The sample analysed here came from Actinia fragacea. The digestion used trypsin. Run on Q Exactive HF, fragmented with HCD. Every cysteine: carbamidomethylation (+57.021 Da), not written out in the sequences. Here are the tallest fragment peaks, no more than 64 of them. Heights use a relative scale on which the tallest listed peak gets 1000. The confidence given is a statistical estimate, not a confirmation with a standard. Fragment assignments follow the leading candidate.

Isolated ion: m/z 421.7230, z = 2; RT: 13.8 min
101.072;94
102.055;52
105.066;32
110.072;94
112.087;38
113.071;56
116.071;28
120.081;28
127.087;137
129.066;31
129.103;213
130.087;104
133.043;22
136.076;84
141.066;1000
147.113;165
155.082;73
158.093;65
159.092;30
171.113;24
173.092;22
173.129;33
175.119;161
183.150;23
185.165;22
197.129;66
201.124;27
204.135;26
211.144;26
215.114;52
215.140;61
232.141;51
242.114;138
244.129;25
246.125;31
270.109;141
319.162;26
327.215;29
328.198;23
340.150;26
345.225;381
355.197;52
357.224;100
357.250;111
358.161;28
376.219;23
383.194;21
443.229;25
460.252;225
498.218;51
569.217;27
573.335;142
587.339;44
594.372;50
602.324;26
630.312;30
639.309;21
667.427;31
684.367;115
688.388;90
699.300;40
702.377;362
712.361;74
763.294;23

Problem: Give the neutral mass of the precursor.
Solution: The value is 841.431 Da, the product of (m/z − 1.00728) and 2.

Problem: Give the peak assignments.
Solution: 102.055 is immonium E, 112.087 is immonium R-17, 127.087 is a(2), 155.082 is b(2), 158.093 is y(1)-17, 175.119 is y(1), 215.114 is y(2)-17, 232.141 is y(2), 242.114 is a(3), 270.109 is b(3), 327.215 is y(3)-18, 328.198 is y(3)-17, 345.225 is y(3), 498.218 is b(5), 573.335 is y(5)

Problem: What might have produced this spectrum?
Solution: PGDEVLGR, 95%

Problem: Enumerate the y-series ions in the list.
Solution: y1, y2, y3 and y5.

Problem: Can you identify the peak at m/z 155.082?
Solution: The signal at m/z 155.082 is annotated b(2): the first 2 residues (PG), charge 1+.

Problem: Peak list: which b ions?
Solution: b2, b3 and b5.